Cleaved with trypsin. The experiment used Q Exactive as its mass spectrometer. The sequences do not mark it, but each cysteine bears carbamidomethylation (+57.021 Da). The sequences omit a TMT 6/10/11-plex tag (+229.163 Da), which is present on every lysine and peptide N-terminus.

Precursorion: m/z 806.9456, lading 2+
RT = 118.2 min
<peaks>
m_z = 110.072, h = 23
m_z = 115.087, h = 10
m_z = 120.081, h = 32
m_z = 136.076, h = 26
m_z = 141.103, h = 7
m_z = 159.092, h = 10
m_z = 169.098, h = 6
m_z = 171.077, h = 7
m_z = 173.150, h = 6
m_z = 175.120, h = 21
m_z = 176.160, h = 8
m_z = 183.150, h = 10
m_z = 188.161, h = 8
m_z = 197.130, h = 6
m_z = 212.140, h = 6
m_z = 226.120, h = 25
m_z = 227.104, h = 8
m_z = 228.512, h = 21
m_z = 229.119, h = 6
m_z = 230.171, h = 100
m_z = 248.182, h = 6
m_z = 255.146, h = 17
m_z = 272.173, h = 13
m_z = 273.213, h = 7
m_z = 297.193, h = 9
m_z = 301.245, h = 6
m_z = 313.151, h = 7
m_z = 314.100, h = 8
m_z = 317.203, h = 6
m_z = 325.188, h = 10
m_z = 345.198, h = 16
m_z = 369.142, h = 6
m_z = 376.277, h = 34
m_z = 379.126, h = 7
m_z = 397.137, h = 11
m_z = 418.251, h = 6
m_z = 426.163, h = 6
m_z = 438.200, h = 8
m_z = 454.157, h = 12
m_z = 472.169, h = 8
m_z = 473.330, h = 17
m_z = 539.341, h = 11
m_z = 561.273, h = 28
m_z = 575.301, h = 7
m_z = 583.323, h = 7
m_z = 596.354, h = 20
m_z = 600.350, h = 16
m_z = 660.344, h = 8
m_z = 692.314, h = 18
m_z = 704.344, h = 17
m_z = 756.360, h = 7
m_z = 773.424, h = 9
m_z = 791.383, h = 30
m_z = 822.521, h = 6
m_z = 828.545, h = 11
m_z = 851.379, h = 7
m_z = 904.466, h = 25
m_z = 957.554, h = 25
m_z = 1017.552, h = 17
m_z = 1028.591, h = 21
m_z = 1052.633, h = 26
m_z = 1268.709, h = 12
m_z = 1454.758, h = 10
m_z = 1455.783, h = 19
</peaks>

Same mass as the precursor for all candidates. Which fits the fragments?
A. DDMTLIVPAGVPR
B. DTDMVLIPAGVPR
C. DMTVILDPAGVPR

B fits best. In terms of matched b and y ions, the counts are 7 for A, 12 for B and 6 for C.

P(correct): 0.99
Assigned peaks:
175.120 y1
226.120 internal PAG
230.171 whole tag
255.146 y2-NH3
272.173 y2
317.203 a1
325.188 internal PAGV
345.198 b1
418.251 a2
561.273 b3
596.354 y6
692.314 b4
791.383 b5
822.521 y8
904.466 b6
1017.552 b7
1052.633 y10
1268.709 y12